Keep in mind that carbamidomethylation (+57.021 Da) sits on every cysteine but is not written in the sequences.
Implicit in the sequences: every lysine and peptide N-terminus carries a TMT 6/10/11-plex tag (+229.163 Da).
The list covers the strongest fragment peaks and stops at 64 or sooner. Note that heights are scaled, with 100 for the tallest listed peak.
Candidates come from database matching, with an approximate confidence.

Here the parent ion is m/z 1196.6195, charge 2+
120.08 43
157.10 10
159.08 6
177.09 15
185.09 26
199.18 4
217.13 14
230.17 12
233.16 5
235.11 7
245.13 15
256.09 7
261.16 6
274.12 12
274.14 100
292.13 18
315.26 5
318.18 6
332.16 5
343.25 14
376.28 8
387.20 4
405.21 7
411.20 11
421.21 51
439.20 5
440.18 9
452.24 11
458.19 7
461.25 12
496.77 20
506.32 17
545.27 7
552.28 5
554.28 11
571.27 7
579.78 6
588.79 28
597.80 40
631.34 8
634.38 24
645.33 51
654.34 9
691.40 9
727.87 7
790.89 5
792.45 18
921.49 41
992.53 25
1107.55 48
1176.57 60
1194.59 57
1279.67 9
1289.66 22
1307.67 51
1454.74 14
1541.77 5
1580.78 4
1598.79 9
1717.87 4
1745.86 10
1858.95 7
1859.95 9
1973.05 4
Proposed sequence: IYQGTEADSIFSGFLIFPSA (99%)
Mods: only the fixed ones
Formula: C110[13C]4H167N22[15N]O33
Monoisotopic mass: 2391.2201 Da
Precursor mass error: +1.8 ppm
Share of listed intensity explained: 73%
Bond coverage: 18 of 19
Protein's organism: Mus musculus
Order taken from the database: S19-A20
Interpreted peaks:
120.08 43 imm F
157.10 10 int(PS-CO)
159.08 6 y2-H2O
177.09 15 y2
185.09 26 int(PS)
199.18 4 unassigned
217.13 14 int(FP-CO)
230.17 12 tag ion
233.16 5 int(IF-CO)
235.11 7 int(FS)
245.13 15 int(FP)
256.09 7 unassigned
261.16 6 int(IF)
274.12 12 unassigned
274.14 100 y3
292.13 18 int(YQ)
315.26 5 a1
318.18 6 int(GFL)
332.16 5 int(FPS)
343.25 14 b1
376.28 8 unassigned
387.20 4 unassigned
405.21 7 int(IFSG)
411.20 11 unassigned
421.21 51 y4
439.20 5 int(FSGF)
440.18 9 unassigned
452.24 11 unassigned
458.19 7 unassigned
461.25 12 unassigned
496.77 20 unassigned
506.32 17 b2
545.27 7 unassigned
552.28 5 unassigned
554.28 11 unassigned
571.27 7 unassigned
579.78 6 unassigned
588.79 28 unassigned
597.80 40 unassigned
631.34 8 unassigned
634.38 24 b3
645.33 51 unassigned
654.34 9 unassigned
691.40 9 b4
727.87 7 unassigned
790.89 5 unassigned
792.45 18 b5
921.49 41 b6
992.53 25 b7
1107.55 48 b8
1176.57 60 b9-H2O
1194.59 57 b9
1279.67 9 a10
1289.66 22 b10-H2O
1307.67 51 b10
1454.74 14 b11
1541.77 5 b12
1580.78 4 b13-H2O
1598.79 9 b13
1717.87 4 a14
1745.86 10 b14
1858.95 7 b15
1859.95 9 b15 iso1
1973.05 4 unassigned

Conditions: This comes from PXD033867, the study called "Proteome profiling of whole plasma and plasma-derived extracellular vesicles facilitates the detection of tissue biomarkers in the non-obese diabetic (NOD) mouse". organism=Mus musculus. Sample details: strain: NOD; fraction: HiRIEF fraction 02. Cleaved with trypsin. Note that the data were acquired on Q Exactive HF with HCD fragmentation.